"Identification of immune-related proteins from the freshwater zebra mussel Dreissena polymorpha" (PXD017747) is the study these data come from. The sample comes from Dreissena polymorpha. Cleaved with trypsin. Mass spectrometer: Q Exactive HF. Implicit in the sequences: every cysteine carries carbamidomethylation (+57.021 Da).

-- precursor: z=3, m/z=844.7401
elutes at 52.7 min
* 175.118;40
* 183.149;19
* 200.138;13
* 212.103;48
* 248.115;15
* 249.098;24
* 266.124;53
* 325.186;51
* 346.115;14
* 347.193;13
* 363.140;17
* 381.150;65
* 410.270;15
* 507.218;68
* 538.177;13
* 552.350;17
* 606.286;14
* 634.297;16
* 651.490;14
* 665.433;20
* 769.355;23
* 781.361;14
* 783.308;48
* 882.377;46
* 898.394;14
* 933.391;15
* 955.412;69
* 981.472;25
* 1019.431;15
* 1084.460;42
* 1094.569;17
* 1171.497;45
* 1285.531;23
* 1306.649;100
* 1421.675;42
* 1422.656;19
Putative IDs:
1. LPNIKVPDQNQNSEGEYVCEAK, 0.99
PTMs: only the fixed ones; Intensity explained: 39%; Backbone bonds with an ion: 11 of 21; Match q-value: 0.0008; Source protein: Ig-like domain-containing protein (DPMN_072950, A0A9D4BY98); Location: 300-321; Taxon: Dreissena polymorpha; Precursor neutral mass: 2531.198 Da
Fragment matches:
183.149	a2
200.138	y2-18
325.186	b3
347.193	y3
507.218	y4
552.350	int. PNIKV
606.286	y5
665.433	b6
769.355	y6
898.394	y7
955.412	y8
1084.460	y9
1171.497	y10
1285.531	y11
Likely also present: HQDPDITVFPTCTR, charge 2, m/z 843.90; its peaks: y1 175.118, b2 266.124, b3 381.150, y5 634.297, y6 781.361, y8 981.472, y9 1094.569, y11 1306.649, y12 1421.675